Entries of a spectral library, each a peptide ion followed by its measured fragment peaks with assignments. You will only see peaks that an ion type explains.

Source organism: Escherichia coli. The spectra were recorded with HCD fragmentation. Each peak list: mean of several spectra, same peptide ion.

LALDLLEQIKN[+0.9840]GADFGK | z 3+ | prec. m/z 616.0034
129.102 34 y1-H2O
130.086 11 y1-NH3
147.113 18 y1
157.134 100 a2
185.128 85 b2
186.123 7 y2-H2O
199.180 9 LL-CO internal
204.134 35 y2
215.139 5 LE-CO internal
227.175 9 LL internal
240.098 4 EQ-H2O internal
243.134 10 LE internal
258.108 8 EQ internal
298.212 5 b3
300.155 26 ALD internal
351.203 52 y3
385.245 6 a4
413.240 20 b4
455.287 6 LDLL internal
466.228 8 y4
471.245 11 DLLE internal
526.324 6 b5
530.775 6 y10-H2O^2+
531.269 8 y10-NH3^2+
537.269 4 y5
539.781 6 y10^2+
594.288 35 y6
604.301 21 y11^2+
660.843 34 y12^2+
691.302 7 y7-H2O
709.314 59 y7
717.385 37 y13^2+
766.391 6 y14-NH3^2+
774.899 52 y14^2+
819.400 6 y8-H2O
822.435 4 y15-H2O^2+
822.937 7 y15-H2O^2+ M+1
831.441 48 y15^2+
837.410 45 y8
866.959 26 y16^2+
950.494 25 y9
1060.545 5 y10-H2O
1061.527 13 y10-NH3
1078.553 15 y10
1189.584 7 y11-H2O
1207.596 27 y11
1320.679 10 y12
ID confidence: confident

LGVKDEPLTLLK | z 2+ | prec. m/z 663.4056
129.102 100 y1-H2O
130.086 20 y1-NH3
143.118 7 a2
147.113 42 y1
171.113 13 b2
183.149 9 PL-CO internal
211.144 6 PL internal
228.170 7 VK internal
242.186 5 a3
260.197 28 y2
270.181 5 b3
373.280 9 y3
468.263 12 b9-H2O^2+
474.329 8 y4
477.270 10 b9^2+
513.303 7 b5
520.307 5 y9-NH3^2+
528.819 26 y9^2+
578.353 8 y10^2+
606.863 17 y11^2+
684.466 21 y6
813.510 11 y7
852.484 8 b8
910.527 6 y8-H2O
928.535 42 y8
935.519 14 b9-H2O
953.531 19 b9
1048.610 6 b10-H2O
1056.634 21 y9
1066.617 18 b10
1179.699 7 b11
ID confidence: confident

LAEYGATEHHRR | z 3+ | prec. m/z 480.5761
110.072 17 imm. H
112.088 10 imm. R-NH3
157.110 11 y1-H2O
157.134 75 a2
175.120 46 y1
185.129 48 b2
314.171 11 b3
482.247 51 y8^2+
563.780 78 y9^2+
619.298 30 y10-H2O^2+
619.792 23 y10-NH3^2+
628.302 100 y10^2+
655.306 12 y11-NH3^2+
663.818 99 y11^2+
ID confidence: confident

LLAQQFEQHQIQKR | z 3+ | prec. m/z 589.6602
157.135 29 LA-CO internal
175.120 30 y1
185.130 18 LA internal
199.182 84 a2
200.104 14 AQ internal
227.177 39 b2
298.214 4 b3
303.216 7 y2
328.163 8 AQQ internal
405.242 4 y6^2+
431.275 11 y3
460.761 5 y7-NH3^2+
469.272 4 y7^2+
533.794 5 y8^2+
544.358 11 y4
607.333 20 y9^2+
662.351 14 y10-H2O^2+
662.848 29 y10-NH3^2+
671.354 22 y10^2+
672.426 13 y5
726.384 14 y11-H2O^2+
726.875 35 y11-NH3^2+
735.390 13 y11^2+
735.881 10 y11^2+ M+1
762.393 13 y12-NH3^2+
770.908 100 y12^2+
809.481 16 y6
818.938 5 y13-NH3^2+
827.451 19 y13^2+
937.536 13 y7
1066.581 12 y8
1213.649 10 y9
1341.711 5 y10
ID confidence: confident

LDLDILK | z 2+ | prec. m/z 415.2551
129.103 28 y1-H2O
130.087 17 y1-NH3
147.113 37 y1
199.181 9 IL-CO internal
201.124 68 a2
227.176 6 IL internal
242.187 10 y2-H2O
260.197 59 y2
314.208 6 a3
344.146 86 DLD internal
373.281 27 y3
429.235 17 a4
457.230 39 b4
488.309 25 y4
570.314 7 b5
601.393 62 y5
698.410 8 y6-H2O
716.421 100 y6
ID confidence: confident